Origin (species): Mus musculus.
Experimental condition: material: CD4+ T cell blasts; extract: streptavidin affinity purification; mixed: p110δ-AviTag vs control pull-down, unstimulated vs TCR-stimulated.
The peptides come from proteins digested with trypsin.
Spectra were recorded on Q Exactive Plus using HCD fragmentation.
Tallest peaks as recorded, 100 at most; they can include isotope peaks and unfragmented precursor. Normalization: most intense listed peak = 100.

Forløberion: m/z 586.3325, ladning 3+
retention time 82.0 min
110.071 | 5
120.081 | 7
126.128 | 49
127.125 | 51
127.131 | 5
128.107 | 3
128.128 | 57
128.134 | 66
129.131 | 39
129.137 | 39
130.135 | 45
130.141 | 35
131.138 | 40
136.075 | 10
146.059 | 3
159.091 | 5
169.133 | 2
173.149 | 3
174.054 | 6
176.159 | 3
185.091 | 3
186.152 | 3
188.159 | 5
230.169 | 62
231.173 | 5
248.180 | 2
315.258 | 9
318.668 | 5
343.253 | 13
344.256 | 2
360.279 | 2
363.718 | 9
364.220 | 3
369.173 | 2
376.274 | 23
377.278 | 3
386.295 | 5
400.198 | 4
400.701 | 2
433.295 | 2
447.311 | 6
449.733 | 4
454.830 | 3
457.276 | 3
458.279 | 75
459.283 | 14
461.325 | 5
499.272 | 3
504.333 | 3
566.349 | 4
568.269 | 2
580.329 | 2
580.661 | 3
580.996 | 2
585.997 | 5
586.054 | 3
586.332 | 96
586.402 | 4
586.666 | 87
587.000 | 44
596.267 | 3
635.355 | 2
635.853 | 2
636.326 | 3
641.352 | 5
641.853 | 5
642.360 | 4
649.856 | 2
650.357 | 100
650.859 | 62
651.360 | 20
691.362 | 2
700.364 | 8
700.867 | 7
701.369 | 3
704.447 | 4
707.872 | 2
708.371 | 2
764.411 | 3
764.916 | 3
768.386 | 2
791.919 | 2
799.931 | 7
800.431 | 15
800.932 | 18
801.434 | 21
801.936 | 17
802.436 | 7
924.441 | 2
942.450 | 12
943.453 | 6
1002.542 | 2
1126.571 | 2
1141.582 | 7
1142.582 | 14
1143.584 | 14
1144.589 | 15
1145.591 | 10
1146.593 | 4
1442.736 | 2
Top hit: [+229.1629]-LDPSIFESLQK[+229.1629] and a sodium ion in place of a proton (+21.982 Da), position not fixed by the fragments (probable)
Assignments:
imm. F	120.081
reporter	126.128
reporter	127.125
reporter	127.131
reporter	128.128
reporter	128.134
reporter	129.131
reporter	129.137
reporter	130.135
reporter	130.141
reporter	131.138
internal PS	185.091
whole tag	230.169
whole tag isotope	231.173
a1	315.258
b1	343.253
b1 isotope	344.256
y1	376.274
y1 isotope	377.278
b2	458.279
b2 isotope	459.283
y2	504.333
p-H2O+++	580.329
p-NH3+++	580.661
p-NH3+++ isotope	580.996
p+++	586.332
p+++ isotope	586.666
p+++ 2nd isotope	587.000
internal PSIFE[+21.9819]	596.267
y9-H2O++	641.352
y9-H2O++ isotope	641.853
y9-H2O++ 2nd isotope	642.360
y9++	650.357
y9++ isotope	650.859
y9++ 2nd isotope	651.360
y4	704.447
y10++	707.872
y10++ isotope	708.371
y6	1002.542